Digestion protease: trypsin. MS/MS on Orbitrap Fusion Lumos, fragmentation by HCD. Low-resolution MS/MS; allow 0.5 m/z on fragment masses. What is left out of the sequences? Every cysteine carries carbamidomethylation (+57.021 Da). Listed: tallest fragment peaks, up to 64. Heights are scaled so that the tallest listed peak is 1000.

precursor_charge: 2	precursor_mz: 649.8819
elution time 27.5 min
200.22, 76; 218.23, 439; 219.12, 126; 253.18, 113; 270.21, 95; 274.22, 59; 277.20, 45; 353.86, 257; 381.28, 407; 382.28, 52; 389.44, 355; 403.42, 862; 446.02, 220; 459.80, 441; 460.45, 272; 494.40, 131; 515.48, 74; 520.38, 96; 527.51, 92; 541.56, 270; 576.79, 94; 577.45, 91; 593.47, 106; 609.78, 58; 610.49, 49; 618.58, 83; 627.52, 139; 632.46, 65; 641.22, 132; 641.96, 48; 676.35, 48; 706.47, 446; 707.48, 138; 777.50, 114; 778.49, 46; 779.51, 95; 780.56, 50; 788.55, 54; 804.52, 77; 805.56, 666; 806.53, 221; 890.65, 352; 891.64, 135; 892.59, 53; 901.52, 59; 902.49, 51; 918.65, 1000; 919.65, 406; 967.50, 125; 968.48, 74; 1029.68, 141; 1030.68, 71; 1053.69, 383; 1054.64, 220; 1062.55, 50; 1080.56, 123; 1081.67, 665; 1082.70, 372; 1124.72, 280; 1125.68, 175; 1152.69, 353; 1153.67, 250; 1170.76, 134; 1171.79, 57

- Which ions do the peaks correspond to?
  y2 +AK 218.23
y3 +Y 381.28
y4 +L 494.40
y5 +V 593.47
y7 +GE 779.51
y9 +HI 1029.68
y9^2 515.48
b2 +LR 270.21
b4 +HI 520.38
b5 +G 577.45
b6 +E 706.47
b6^2 353.86
b7 +V 805.56
b7^2 403.42
b8 +L 918.65
b8^2 459.80
b9 +Y 1081.67
b9^2 541.56
b10 +A 1152.69
y2-H2O 200.22
b2-NH3 253.18
b7-NH3 788.55
b8-NH3 901.52
a7 777.50
a10 1124.72
precursor-H2O^2 641.22
y3 M+1 382.28
b6 M+1 707.48
y7 M+1 780.56
b7 M+1 806.53
b8 M+1 919.65
y9 M+1 1030.68
b9 M+1 1082.70
b10 M+1 1153.67

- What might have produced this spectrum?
  1. LRHIGEVLYAK - 99%